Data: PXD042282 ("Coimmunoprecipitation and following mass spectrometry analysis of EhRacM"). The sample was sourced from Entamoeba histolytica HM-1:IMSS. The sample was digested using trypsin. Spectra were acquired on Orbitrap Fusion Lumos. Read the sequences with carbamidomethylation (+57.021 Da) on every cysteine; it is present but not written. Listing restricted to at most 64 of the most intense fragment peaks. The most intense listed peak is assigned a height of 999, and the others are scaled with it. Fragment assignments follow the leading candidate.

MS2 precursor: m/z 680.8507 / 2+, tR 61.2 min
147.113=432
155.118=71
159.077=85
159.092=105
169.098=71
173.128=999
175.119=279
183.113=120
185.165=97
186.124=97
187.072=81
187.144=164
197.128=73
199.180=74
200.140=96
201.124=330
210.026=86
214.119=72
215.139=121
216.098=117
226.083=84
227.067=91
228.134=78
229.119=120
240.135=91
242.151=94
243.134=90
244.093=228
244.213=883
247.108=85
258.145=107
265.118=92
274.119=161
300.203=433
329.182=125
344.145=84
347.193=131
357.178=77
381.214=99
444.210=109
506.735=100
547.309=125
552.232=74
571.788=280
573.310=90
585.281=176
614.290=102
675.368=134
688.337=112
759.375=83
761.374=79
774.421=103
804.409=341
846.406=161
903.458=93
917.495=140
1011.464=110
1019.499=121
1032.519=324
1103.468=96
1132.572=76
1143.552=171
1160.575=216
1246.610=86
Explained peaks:
m/z 147.113: y_1 +K
m/z 347.193: y_3 +AE
m/z 547.309: y_5 +SI
m/z 675.368: y_6 +Q
m/z 804.409: y_7 +E
m/z 917.495: y_8 +I
m/z 1032.519: y_9 +D
m/z 1160.575: y_10 +Q
m/z 201.124: b_2 +SI
m/z 329.182: b_3 +Q
m/z 444.210: b_4 +D
m/z 258.145: y_2-H2O
m/z 1143.552: y_10-NH3
m/z 571.788: y_10-H2O++
m/z 183.113: b_2-H2O
m/z 173.128: a_2
m/z 357.178: int(IQD)
Sequence: SIQDIEQSIAEK [99%]
Mods: none
Chemical formula: C57H97N15O23
Theoretical neutral mass: 1359.6882 Da
Precursor error: -1.0 ppm
Intensity explained: 41%
Cleavages seen: 8 of 11
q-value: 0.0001
Taxon: Entamoeba histolytica
Observed mass: 1359.687 Da